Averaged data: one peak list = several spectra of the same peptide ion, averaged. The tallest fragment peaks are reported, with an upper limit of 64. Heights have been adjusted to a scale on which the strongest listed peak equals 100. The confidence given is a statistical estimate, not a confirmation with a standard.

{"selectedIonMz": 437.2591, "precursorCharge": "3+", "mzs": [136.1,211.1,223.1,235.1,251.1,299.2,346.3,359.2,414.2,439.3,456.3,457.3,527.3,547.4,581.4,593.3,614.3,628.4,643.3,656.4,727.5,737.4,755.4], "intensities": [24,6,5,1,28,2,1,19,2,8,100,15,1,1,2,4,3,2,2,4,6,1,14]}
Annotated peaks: 359.2 [y3 +IAR]; 456.3 [y4 +P]; 251.1 [b2 +IH]; 755.4 [b6]; 439.3 [y4-NH3]; 223.1 [a2]; 136.1 [immonium Y]; 457.3 [y4 isotope]
Candidate peptides:
  IHLVEYVPIAR: 0.90
Modified residues: none
Calculated mass: 1308.7554 Da
Matched intensity: 85%
From protein: Cell division protein FtsQ (ftsQ, P06136)
Species: Escherichia coli
Residues whose order the peaks leave open: I1-H2, L3-Y6, I9-R11

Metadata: Organism(s): Escherichia coli. Precursor fragmentation: HCD. MS2 resolution: low (0.5 m/z tolerance).